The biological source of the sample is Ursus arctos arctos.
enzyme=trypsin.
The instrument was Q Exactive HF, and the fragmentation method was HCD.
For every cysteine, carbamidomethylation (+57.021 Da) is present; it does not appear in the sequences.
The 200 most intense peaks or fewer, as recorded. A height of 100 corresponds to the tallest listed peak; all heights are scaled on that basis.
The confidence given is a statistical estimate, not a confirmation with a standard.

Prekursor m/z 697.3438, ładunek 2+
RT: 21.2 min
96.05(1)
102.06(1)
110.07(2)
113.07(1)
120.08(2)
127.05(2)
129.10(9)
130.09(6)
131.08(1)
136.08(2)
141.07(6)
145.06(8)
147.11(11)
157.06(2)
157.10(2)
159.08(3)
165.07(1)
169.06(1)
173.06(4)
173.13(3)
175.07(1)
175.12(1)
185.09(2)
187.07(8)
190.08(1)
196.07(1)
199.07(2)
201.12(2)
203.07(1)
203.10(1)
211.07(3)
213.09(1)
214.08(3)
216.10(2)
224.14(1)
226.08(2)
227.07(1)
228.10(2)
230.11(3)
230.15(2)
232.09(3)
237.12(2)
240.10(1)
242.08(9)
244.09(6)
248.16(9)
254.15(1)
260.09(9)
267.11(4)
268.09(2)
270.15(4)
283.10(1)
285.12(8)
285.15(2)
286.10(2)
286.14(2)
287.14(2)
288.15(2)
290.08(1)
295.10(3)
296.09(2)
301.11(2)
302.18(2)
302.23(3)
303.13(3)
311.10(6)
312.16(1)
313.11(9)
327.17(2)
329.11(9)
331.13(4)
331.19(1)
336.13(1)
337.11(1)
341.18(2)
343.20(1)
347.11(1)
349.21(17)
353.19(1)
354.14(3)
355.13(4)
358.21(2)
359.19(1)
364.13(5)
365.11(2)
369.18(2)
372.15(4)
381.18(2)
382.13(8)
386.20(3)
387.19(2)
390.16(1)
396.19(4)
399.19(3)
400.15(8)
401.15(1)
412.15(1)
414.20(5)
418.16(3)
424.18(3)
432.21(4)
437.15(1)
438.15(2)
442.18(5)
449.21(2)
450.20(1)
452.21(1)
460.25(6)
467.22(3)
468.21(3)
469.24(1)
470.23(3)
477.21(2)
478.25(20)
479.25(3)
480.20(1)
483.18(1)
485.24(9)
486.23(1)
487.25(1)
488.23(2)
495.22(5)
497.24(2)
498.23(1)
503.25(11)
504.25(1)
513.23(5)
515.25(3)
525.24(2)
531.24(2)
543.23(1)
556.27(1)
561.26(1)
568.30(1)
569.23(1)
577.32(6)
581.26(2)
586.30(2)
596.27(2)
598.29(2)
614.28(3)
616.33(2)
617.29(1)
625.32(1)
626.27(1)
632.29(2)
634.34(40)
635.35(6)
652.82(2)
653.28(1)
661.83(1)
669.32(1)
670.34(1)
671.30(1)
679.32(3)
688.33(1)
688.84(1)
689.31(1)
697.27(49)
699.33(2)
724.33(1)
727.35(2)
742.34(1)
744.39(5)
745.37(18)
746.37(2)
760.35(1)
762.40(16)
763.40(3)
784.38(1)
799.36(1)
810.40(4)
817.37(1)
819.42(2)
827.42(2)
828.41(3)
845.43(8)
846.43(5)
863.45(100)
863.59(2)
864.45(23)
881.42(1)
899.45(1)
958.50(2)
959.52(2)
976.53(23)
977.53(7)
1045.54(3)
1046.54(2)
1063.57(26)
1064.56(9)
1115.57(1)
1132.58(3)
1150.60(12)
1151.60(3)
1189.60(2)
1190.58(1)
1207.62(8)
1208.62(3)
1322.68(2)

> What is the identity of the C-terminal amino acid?
K, lysine.

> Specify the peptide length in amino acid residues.
It has 14 residues.

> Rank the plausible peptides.
ADGSSITQGVETTK
Match probability: 99%

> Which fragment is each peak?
{"102.06": "E immonium", "127.05": "int. GS-18", "129.10": "y1-18", "130.09": "y1-17", "145.06": "int. GS", "147.11": "y1", "157.06": "int. SS-18", "157.10": "int. GV", "159.08": "a2", "169.06": "b2-18", "173.06": "int. DG", "173.13": "int. SI-28", "175.07": "int. SS", "185.09": "int. TT-18", "187.07": "b2", "201.12": "int. SI", "203.10": "int. TT", "214.08": "int. GSS-18", "216.10": "a3", "226.08": "b3-18", "230.11": "int. TQ", "230.15": "y2-18", "232.09": "int. GSS", "242.08": "int. DGS-18", "244.09": "b3", "248.16": "y2", "260.09": "int. DGS", "270.15": "int. SSI-18", "285.15": "int. QGV", "287.14": "int. TQG", "288.15": "int. SSI", "303.13": "a4", "313.11": "b4-18", "331.13": "b4", "331.19": "y3-18", "343.20": "int. ITQ", "349.21": "y3", "386.20": "int. TQGV", "387.19": "int. GVET", "390.16": "a5", "400.15": "b5-18", "401.15": "b5-18+i", "414.20": "int. QGVE", "418.16": "b5", "478.25": "y4", "503.25": "a6", "504.25": "a6+i", "513.23": "b6-18", "531.24": "b6", "577.32": "y5", "614.28": "b7-18", "616.33": "y6-18", "632.29": "b7", "634.34": "y6", "635.35": "y6+i", "652.82": "y13-18(2+)", "661.83": "y13(2+)", "742.34": "b8-18", "744.39": "y7-18", "745.37": "y7-17", "760.35": "b8", "762.40": "y7", "799.36": "b9-18", "817.37": "b9", "845.43": "y8-18", "846.43": "y8-18+i", "863.45": "y8", "864.45": "y8+i", "976.53": "y9", "977.53": "y9+i", "1063.57": "y10", "1064.56": "y10+i", "1132.58": "y11-18", "1150.60": "y11", "1151.60": "y11+i", "1189.60": "y12-18", "1207.62": "y12", "1208.62": "y12+i"}

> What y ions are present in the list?
y1, y2, y3, y4, y5, y6, y7, y8, y9, y10, y11, y12 and y13.

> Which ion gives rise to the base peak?
The ion observed at m/z 863.45 is y8. It represents the last 8 residues (TQGVETTK), charge 1+.